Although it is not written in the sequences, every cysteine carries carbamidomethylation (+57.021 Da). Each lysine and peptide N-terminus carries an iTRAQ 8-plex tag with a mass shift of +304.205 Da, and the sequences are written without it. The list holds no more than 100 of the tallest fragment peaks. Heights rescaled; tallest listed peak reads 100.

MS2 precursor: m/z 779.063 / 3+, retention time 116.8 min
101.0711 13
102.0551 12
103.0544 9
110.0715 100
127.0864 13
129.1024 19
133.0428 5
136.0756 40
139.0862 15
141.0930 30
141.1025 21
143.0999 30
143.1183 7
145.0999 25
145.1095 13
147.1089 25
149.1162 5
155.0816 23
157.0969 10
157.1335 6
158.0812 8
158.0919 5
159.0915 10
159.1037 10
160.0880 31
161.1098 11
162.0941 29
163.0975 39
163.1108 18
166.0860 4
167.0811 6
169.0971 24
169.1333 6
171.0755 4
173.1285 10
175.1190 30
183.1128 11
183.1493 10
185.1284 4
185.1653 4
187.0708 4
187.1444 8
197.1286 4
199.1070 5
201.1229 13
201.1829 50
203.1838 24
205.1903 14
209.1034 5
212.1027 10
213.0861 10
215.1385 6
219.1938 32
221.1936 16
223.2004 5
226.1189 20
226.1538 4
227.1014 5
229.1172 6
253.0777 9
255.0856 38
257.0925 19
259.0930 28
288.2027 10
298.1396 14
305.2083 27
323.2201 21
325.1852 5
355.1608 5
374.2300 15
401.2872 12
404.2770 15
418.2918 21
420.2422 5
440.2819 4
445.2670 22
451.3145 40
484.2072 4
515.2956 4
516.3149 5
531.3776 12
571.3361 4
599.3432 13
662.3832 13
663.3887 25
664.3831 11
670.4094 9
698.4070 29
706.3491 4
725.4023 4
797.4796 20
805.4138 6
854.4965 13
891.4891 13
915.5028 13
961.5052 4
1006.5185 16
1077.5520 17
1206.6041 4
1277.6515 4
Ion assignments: 175.12 = y1 +R, 288.20 = y2 +I, 401.29 = y3 +I, 516.31 = y4 +D, 663.39 = y5 +F, 891.49 = y7 +ID, 1006.52 = y8 +D, 1077.55 = y9 +A, 1206.60 = y10 +E, 1277.65 = y11 +A, 706.35 = b4, 805.41 = b5 +V, 961.51 = b7 +VG, 158.09 = y1-NH3, 102.06 = imm. E, 133.04 = imm. C(cam)
Suggested sequence: CAP(ox)GVVGPAEADIDFDIIR, tentative, 40%; else something else, tentative, 60%
Observed mass: 2334.167 Da

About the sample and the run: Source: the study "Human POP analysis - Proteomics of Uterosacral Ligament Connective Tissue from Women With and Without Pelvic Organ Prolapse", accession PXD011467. This one is from Homo sapiens. The sample: material: uterosacral ligament connective tissue. Peptides were generated by digestion with trypsin. For these measurements the instrument was Q Exactive.